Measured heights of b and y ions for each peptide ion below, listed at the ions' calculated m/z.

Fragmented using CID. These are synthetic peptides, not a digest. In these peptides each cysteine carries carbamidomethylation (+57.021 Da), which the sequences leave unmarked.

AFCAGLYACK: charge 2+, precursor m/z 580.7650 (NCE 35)
219.113 120 b_2
307.143 100 y_2
378.181 220 y_3
379.143 370 b_3
450.181 220 b_4
471.712 999 y_8++
507.202 120 b_5
541.244 410 y_4
545.246 90 y_9++
620.286 290 b_6
654.328 140 y_5
711.349 679 y_6
782.387 559 y_7
783.349 380 b_7
854.387 90 b_8
942.417 519 y_8
1014.417 140 b_9

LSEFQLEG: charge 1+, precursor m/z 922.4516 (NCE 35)
330.166 10 b_3
446.225 60 y_4
477.234 50 b_4
593.293 70 y_5
605.293 310 b_5
718.377 719 b_6
722.336 40 y_6
809.368 10 y_7
847.420 999 b_7

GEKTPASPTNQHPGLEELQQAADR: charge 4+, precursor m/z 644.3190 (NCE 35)
257.137 20 b_5++
280.643 40 y_5++
290.146 50 y_2
336.172 100 b_7++
344.672 80 y_6++
361.183 340 y_3
384.698 10 b_8++
401.214 70 y_7++
416.214 10 b_4
432.220 519 y_4
435.222 30 b_9++
548.937 20 b_16+++
556.273 20 b_11++
560.279 759 y_5
569.280 20 y_15+++
584.304 30 b_6
591.952 200 b_17+++
602.962 20 y_16+++
615.310 50 y_11++
624.802 90 b_12++
629.646 180 b_18+++
635.313 729 y_17+++
663.836 40 y_12++
664.324 60 y_18+++
671.336 190 b_7
672.332 619 b_19+++
673.328 390 b_13++
688.337 320 y_6
701.839 10 b_14++
715.019 579 b_20+++
720.354 30 y_20+++
738.698 480 b_21+++
754.037 30 y_21+++
758.381 50 b_15++
762.377 110 b_22+++
796.395 30 y_14++
800.719 40 b_23+++
801.421 80 y_7
822.902 150 b_16++
853.416 40 y_15++
869.436 10 b_9
887.424 999 b_17++
903.940 30 y_16++
930.464 10 y_8
943.966 509 b_18++
952.466 50 y_17++
1007.995 220 b_19++
1072.024 10 b_20++

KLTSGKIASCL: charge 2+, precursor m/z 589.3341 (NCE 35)
242.186 180 b_2
292.133 190 y_2
343.234 70 b_3
374.705 20 y_7++
379.165 150 y_3
400.255 20 b_8++
418.221 20 y_8++
430.266 50 b_4
443.771 130 b_9++
450.202 80 y_4
487.287 60 b_5
523.787 380 b_10++
525.287 50 y_10++
563.286 90 y_5
615.382 110 b_6
691.381 50 y_6
728.466 180 b_7
748.402 160 y_7
799.504 320 b_8
835.434 250 y_8
886.536 210 b_9
936.482 999 y_9
1046.566 20 b_10
1049.566 430 y_10

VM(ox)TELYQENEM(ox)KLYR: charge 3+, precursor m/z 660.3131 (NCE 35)
247.111 50 b_2
348.159 10 b_3
477.201 10 b_4
485.245 20 y_7++
549.766 10 y_8++
613.795 30 y_9++
695.327 100 y_10++
751.869 120 y_11++
753.349 20 b_6
816.390 140 y_12++
866.914 999 y_13++
940.432 90 y_14++

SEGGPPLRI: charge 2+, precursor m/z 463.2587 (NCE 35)
217.082 420 b_2
274.103 60 b_3
288.203 90 y_2
298.200 220 y_5++
331.125 190 b_4
355.221 80 y_7++
397.711 140 b_8++
401.287 20 y_3
419.743 20 y_8++
428.178 20 b_5
498.340 80 y_4
595.393 500 y_5
638.314 40 b_7
652.414 120 y_6
709.436 999 y_7
794.416 30 b_8

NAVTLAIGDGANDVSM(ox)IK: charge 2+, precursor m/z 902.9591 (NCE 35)
285.156 20 b_3
386.203 20 b_4
407.232 40 y_3
494.264 250 y_4
499.287 30 b_5
570.325 130 b_6
593.333 50 y_5
683.409 180 b_7
708.360 70 y_6
740.430 60 b_8
760.885 40 y_15++
810.419 30 y_16++
822.403 200 y_7
855.457 110 b_9
893.440 140 y_8
912.479 10 b_10
950.461 250 y_9
983.516 100 b_11
1065.488 260 y_10
1097.559 40 b_12
1122.510 999 y_11
1212.585 40 b_13
1235.594 310 y_12
1306.631 210 y_13
1311.654 260 b_14
1398.686 50 b_15
1419.715 50 y_14
1520.762 80 y_15
1545.721 80 b_16
1658.805 160 b_17

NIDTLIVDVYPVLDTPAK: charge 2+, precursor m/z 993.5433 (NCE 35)
315.203 30 y_3
343.161 10 b_3
416.250 60 y_4
444.209 40 b_4
531.277 60 y_5
557.293 130 b_5
644.361 70 y_6
670.377 290 b_6
743.430 20 y_7
769.445 310 b_7
771.943 30 y_14++
822.466 20 y_15++
840.483 829 y_8
884.472 180 b_8
983.541 270 b_9
1003.546 999 y_9
1102.614 250 y_10
1146.604 380 b_10
1217.641 869 y_11
1316.710 789 y_12
1342.725 40 b_12
1429.794 350 y_13
1455.809 40 b_13
1542.878 40 y_14
1570.836 40 b_14
1643.925 20 y_15
1671.884 50 b_15
1758.952 20 y_16

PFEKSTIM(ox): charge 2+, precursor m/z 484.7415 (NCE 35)
166.053 410 y_1
245.128 310 b_2
251.637 10 b_4++
279.137 80 y_2
295.153 100 b_5++
362.681 20 y_6++
374.171 140 b_3
380.185 130 y_3
402.219 210 b_7++
436.215 50 y_7++
467.217 310 y_4
502.266 80 b_4
589.298 40 b_5
595.312 330 y_5
690.346 50 b_6
724.355 999 y_6
803.430 759 b_7
871.423 400 y_7

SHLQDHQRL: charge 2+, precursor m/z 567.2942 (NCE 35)
225.098 839 b_2
233.624 10 b_4++
288.203 150 y_2
334.677 10 y_5++
338.182 539 b_3
398.707 60 y_6++
416.262 280 y_3
423.696 10 b_7++
455.249 390 y_7++
466.241 150 b_4
501.747 779 b_8++
523.778 340 y_8++
553.320 999 y_4
581.268 549 b_5
668.347 320 y_5
718.327 180 b_6
796.406 839 y_6
846.385 160 b_7
909.490 969 y_7

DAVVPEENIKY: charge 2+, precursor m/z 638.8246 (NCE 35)
187.071 40 b_2
286.140 370 b_3
310.176 160 y_2
385.208 360 b_4
446.724 50 y_7++
496.258 100 y_8++
537.303 40 y_4
545.793 40 y_9++
548.288 20 b_10++
795.388 10 y_6
892.441 999 y_7
967.473 220 b_9
991.509 230 y_8
1090.578 10 y_9
1095.568 30 b_10

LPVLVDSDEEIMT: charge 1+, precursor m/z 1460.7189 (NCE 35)
522.365 40 b_5
637.392 80 b_6
839.451 80 b_8
968.494 100 b_9
1097.536 769 b_10
1151.514 20 y_10
1210.620 999 b_11
1341.661 599 b_12
1347.635 20 y_12

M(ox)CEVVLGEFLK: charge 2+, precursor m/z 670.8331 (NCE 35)
260.197 40 y_2
308.073 260 b_2
407.265 180 y_3
437.116 340 b_3
536.184 599 b_4
593.329 889 y_5
635.253 340 b_5
706.413 809 y_6
748.337 300 b_6
805.482 999 y_7
904.550 639 y_8
934.401 130 b_8
1033.593 480 y_9
1081.469 80 b_9
1193.623 70 y_10
1194.553 140 b_10